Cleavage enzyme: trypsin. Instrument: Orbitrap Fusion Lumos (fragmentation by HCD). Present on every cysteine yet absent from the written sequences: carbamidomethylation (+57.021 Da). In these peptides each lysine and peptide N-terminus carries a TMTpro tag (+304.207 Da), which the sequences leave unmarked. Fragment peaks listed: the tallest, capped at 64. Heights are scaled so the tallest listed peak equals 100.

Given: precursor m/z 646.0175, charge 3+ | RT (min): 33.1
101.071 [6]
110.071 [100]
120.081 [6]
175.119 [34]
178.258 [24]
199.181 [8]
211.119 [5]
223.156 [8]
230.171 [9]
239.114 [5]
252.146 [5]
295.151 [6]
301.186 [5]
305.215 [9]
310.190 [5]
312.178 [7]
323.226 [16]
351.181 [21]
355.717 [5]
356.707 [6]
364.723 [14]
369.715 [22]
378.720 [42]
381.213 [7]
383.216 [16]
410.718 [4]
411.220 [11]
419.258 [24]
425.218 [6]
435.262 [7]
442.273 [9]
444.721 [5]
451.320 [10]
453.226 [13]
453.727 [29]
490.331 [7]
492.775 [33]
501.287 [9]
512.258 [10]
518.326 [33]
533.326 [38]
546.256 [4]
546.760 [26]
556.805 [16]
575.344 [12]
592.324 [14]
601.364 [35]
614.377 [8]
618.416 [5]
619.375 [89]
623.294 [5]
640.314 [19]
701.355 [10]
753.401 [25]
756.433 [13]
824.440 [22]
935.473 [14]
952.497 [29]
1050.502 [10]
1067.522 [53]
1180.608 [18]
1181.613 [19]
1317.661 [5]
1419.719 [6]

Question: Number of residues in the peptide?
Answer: The peptide is 14 residues long.

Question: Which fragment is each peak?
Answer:
* 101.071 = imm Q
* 110.071 = imm H
* 175.119 = y1
* 211.119 = internal-TH-CO
* 239.114 = internal-TH
* 295.151 = y2-NH3
* 305.215 = tag ion
* 312.178 = y2
* 369.715 = b4-H2O²⁺
* 378.720 = b4²⁺
* 383.216 = y3
* 419.258 = b1
* 435.262 = b5²⁺
* 490.331 = a2
* 492.775 = b6²⁺
* 512.258 = y4
* 518.326 = b2
* 556.805 = b7²⁺
* 592.324 = b8²⁺
* 601.364 = b3-H2O
* 619.375 = b3
* 623.294 = y5-NH3
* 640.314 = y5
* 701.355 = y12-NH3²⁺
* 753.401 = y6
* 756.433 = b4
* 824.440 = y7
* 935.473 = y8-NH3
* 952.497 = y8
* 1050.502 = y9-NH3
* 1067.522 = y9
* 1180.608 = y10
* 1181.613 = y10+i
* 1317.661 = y11

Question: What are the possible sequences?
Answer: NVTHIDQALQEAHR
Reliability: high, 99%

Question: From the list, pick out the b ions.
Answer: b1, b2, b3, b4, b5, b6, b7 and b8.

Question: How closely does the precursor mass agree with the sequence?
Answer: The error is +3.1 ppm, given a calculated m/z of 646.0155.

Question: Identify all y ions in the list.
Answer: y1, y2, y3, y4, y5, y6, y7, y8, y9, y10 and y11.